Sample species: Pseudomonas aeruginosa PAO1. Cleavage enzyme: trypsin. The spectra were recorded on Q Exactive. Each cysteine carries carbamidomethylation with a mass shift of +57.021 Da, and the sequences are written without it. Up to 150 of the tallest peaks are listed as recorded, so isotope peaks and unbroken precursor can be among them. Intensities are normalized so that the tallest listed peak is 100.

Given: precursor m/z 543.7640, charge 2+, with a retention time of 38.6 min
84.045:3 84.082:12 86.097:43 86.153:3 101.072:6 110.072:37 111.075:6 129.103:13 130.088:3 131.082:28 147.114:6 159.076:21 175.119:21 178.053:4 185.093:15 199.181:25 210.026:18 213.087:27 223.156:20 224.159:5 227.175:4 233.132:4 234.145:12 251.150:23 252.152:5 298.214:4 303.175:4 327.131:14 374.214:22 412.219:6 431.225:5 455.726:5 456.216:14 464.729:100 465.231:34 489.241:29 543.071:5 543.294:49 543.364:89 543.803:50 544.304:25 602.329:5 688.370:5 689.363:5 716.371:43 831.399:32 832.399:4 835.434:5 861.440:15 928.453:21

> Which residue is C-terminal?
Arginine, symbol R.

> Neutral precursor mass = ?
Applying (m/z − 1.00728) × 2 yields 1085.513 Da.

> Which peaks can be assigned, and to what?
Imm-Q-17 at 84.05, Imm-L/I at 86.10, Imm-Q at 101.07, a2 at 131.08, b2 at 159.08, y1 at 175.12, int PD-28 at 185.09, int PD at 213.09, y2 at 303.18, int PDN at 327.13, y3 at 374.21, y8-18^2 at 455.73, y8-17^2 at 456.22, y8^2 at 464.73, y8^2 13C at 465.23, y4 at 489.24, y5 at 602.33, y6 at 716.37, y7 at 831.40, y7 13C at 832.40, y8 at 928.45

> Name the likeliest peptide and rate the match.
1. SAPDNLDAQR: 0.99

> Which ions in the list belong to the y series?
y1, y2, y3, y4, y5, y6, y7 and y8.

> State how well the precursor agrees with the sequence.
We calculate m/z 543.7624, so the error is +3.0 ppm.